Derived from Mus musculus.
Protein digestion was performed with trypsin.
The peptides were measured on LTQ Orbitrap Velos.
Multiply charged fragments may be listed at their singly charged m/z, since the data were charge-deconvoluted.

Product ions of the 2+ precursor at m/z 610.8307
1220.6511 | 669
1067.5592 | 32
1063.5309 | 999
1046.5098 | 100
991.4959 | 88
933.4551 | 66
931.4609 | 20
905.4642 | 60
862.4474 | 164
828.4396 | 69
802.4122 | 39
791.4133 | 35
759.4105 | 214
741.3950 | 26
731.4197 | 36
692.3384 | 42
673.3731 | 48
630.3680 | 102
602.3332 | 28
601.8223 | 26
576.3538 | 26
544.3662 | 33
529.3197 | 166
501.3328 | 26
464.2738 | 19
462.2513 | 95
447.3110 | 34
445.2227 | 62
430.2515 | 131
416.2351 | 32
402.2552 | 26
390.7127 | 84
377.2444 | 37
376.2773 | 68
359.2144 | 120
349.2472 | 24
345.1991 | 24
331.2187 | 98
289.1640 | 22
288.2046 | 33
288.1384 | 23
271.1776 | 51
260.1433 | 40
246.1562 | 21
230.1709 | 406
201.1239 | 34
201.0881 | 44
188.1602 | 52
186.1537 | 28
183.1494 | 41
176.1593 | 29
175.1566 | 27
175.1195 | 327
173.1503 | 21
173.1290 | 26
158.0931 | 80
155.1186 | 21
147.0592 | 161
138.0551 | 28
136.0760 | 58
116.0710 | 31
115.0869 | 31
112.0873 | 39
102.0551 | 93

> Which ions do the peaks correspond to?
175.1195 is y1 +R, 288.2046 is y2 +L, 462.2513 is y3 +C[Propionamide], 692.3384 is y5 +TE, 791.4133 is y6 +V, 862.4474 is y7 +A, 359.2144 is b1 +[TMT6plex]-E, 430.2515 is b2 +A, 529.3197 is b3 +V, 630.3680 is b4 +T, 759.4105 is b5 +E, 933.4551 is b6 +C[Propionamide], 158.0931 is y1-NH3, 271.1776 is y2-NH3, 445.2227 is y3-NH3, 741.3950 is b5-H2O, 331.2187 is a1, 402.2552 is a2, 731.4197 is a5, 905.4642 is a6, 601.8223 is parent-H2O^2, 1220.6511 is parent, 102.0551 is immonium E, 112.0873 is immonium R-NH3, 230.1709 is whole tag

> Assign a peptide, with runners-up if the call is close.
[TMT6plex]-EAVTEC[Propionamide]LR
P(correct): 99%

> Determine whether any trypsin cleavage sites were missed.
Count: 0.